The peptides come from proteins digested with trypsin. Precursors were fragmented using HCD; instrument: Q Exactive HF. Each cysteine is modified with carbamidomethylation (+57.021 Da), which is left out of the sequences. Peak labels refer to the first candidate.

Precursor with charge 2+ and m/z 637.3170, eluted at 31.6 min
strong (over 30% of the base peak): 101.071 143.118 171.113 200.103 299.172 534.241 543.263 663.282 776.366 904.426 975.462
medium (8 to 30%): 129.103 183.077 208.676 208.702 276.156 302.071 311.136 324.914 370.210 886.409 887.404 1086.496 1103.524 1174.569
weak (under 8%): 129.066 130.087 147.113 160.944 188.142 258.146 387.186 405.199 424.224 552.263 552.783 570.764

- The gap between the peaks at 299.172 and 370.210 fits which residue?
  The observed gap, 71.038, agrees with the residue mass of alanine (A), 71.037.

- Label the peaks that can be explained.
  y(1) +K	147.113
y(2) +E	276.156
y(3) +E	405.199
y(4) +E	534.241
y(5) +E	663.282
y(6) +I	776.366
y(7) +Q	904.426
y(8) +A	975.462
y(9) +Q	1103.524
y(9)(2+)	552.263
y(10) +A	1174.569
b(2) +VA	171.113
b(3) +Q	299.172
b(4) +A	370.210
y(1)-H2O	129.103
y(1)-NH3	130.087
y(2)-H2O	258.146
y(3)-H2O	387.186
y(7)-H2O	886.409
y(7)-NH3	887.404
y(9)-NH3	1086.496
y(9)-H2O(2+)	543.263
a(2)	143.118
internal-AQ	200.103
immonium Q	101.071

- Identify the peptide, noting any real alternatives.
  {"VAQAQIEEEEK": 0.99}

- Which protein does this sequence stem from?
  Protein DA1-related 1 (DAR1, Q8W4F0), residues 107 to 117; number of other genes with the same peptide: 3.

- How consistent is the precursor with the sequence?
  The calculated m/z comes out at 637.3172, for an error of -0.2 ppm.

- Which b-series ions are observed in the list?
  b2, b3 and b4.

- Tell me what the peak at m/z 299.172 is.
  That's b(3) at m/z 299.172, in other words the first 3 residues (VAQ), charge 1+.